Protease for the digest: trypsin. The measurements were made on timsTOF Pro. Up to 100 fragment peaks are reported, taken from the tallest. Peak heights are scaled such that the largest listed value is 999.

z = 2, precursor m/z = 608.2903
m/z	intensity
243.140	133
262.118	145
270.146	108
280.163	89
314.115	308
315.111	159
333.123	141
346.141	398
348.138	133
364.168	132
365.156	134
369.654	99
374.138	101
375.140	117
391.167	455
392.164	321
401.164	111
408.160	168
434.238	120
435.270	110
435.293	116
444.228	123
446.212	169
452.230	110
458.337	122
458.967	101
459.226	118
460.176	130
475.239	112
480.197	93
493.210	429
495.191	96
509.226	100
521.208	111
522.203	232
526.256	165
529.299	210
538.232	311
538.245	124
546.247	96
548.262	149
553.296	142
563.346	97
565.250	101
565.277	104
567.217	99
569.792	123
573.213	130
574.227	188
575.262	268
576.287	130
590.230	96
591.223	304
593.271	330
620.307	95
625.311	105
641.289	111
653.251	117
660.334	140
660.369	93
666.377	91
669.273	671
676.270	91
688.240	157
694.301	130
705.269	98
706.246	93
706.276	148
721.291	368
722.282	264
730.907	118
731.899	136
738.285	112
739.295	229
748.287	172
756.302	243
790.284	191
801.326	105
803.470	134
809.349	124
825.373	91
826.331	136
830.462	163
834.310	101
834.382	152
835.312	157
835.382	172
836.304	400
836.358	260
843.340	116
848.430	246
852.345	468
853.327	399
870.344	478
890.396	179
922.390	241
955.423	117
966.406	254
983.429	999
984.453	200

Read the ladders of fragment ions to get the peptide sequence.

With a charge of 2+, the precursor at m/z 608.2903 amounts to 1214.566 Da as a neutral molecule.

In the b series, reading runs from the N-terminus and begins at a proton (1.007):
b2 262.118: +261.111 = perhaps F + N (order unknown)
b3 391.167: +129.049 = E
b4 538.232: +147.065 = F
b5 669.273: +131.041 = M
b6 756.302: +87.029 = S
b7 870.344: +114.042 = N
b8 983.429: +113.085 = L/I
Remaining mass between the last b ion and MH+ - H2O: 214.13 = perhaps L/I + T (order unknown)

Reading, N- to C-terminus: [gap 261.111]EFMSNL[gap 214.13] (unresolved stretches are given as masses). Any L could be I.

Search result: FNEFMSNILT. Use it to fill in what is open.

FN weighs 261.111, for the gap of 261.111.
LT weighs 214.132, for the gap of 214.13.
Peptide mass: 1214.564 Da (calculated).

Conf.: 99%
Fragment assignments:
b2 +FN: 262.118
b3 +E: 391.167
b4 +F: 538.232
b5 +M: 669.273
b6 +S: 756.302
b7 +N: 870.344
b8 +I: 983.429
y5-H2O: 529.299
y6-H2O: 660.334
b3-NH3: 374.138
b4-NH3: 521.208
b6-H2O: 738.285
b7-H2O: 852.345
b7-NH3: 853.327
b8-NH3: 966.406
int. MSN-H2O: 315.111
int. MSN: 333.123
int. EFM: 408.160
int. EFMS: 495.191
int. NEFM: 522.203